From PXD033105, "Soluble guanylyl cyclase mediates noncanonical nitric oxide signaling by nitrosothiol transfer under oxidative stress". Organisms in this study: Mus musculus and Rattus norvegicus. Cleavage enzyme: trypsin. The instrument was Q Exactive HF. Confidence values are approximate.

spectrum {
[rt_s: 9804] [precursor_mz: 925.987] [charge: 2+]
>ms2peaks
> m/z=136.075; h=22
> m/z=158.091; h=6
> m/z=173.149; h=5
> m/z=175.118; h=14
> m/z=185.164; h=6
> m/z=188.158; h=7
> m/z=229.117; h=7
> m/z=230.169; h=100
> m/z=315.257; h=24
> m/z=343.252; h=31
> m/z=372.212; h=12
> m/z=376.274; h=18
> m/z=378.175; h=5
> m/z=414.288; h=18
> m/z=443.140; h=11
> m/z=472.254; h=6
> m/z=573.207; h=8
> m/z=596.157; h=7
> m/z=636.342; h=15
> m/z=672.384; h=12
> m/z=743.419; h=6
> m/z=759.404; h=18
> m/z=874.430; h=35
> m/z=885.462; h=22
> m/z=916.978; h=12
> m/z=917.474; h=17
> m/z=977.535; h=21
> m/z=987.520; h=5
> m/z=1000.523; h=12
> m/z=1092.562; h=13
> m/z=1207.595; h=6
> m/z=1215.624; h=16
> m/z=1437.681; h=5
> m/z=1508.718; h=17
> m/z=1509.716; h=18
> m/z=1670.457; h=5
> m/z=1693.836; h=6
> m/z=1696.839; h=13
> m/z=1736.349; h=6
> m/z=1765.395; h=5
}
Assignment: [TMT6plex]-IATEDDLVEIQGYR (confidence 99%)
Chemical formula: C78[13C]4H132N19[15N]O28
Monoisotopic mass: 1849.9624 Da
Bonds covered: 8 of 13
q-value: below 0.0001
Source protein: Mitofusin-1 (Mfn1, Q8R4Z9)
Peaks accounted for: imm Y (136.075) | y1-NH3 (158.091) | y1 (175.118) | internal-DL (229.117) | tag ion (230.169) | a1 (315.257) | b1 (343.252) | y3-NH3 (378.175) | b2 (414.288) | y5 (636.342) | b5 (759.404) | b6 (874.430) | precursor-H2O^2+ (916.978) | precursor-NH3^2+ (917.474) | y8 (977.535) | b7 (987.520) | y9 (1092.562) | y10 (1207.595) | b9 (1215.624) | y12 (1437.681) | y13 (1508.718) | y13 M+1 (1509.716)